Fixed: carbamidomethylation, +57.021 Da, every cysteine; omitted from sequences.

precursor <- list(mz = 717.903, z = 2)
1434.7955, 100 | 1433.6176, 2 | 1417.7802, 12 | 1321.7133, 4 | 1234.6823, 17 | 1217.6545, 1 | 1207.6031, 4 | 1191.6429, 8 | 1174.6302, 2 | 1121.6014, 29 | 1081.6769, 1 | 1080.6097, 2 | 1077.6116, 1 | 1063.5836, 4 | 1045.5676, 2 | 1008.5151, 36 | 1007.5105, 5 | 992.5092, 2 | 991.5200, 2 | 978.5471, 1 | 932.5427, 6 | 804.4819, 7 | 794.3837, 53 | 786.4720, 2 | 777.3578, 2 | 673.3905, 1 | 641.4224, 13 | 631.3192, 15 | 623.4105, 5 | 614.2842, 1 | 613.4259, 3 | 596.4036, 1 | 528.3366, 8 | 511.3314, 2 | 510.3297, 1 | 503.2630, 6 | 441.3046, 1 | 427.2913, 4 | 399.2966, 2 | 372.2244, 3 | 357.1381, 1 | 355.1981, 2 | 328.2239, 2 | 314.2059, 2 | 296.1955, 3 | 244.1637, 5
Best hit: LSILK(hib)YQMQPK [90%]
PTMs: hydroxyisobutyrylation on K5; Molecular formula: C66H111N15O18S; Calculated mass: 1433.7952 Da; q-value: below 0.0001; From protein: Lambda-crystallin homolog (Cryl1, Q99KP3); Position in protein: 309-319; Protein's organism: Mus musculus; Order not fixed by the main ion series: P10-K11
Annotation:
- 244.1637: y2
- 296.1955: b3-H2O
- 314.2059: b3
- 328.2239: int LK(hib)
- 355.1981: y3-NH3
- 372.2244: y3
- 399.2966: a4
- 427.2913: b4
- 441.3046: int ILK(hib)
- 503.2630: y4
- 528.3366: int SILK(hib)
- 613.4259: a5
- 623.4105: b5-H2O
- 631.3192: y5
- 641.4224: b5
- 777.3578: y6-NH3
- 786.4720: b6-H2O
- 794.3837: y6
- 804.4819: b6
- 932.5427: b7
- 1008.5151: y7
- 1045.5676: b8-H2O
- 1063.5836: b8
- 1121.6014: y8
- 1191.6429: b9
- 1217.6545: y9-NH3
- 1234.6823: y9
- 1321.7133: y10
- 1434.7955: precursor

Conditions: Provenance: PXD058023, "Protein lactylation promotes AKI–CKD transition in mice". The sample is from Mus musculus. Conditions of this sample: material: kidney. The digesting enzyme was trypsin. The instrument in this experiment was timsTOF Pro. Multiply charged fragments may be listed at their singly charged m/z, since the data were charge-deconvoluted.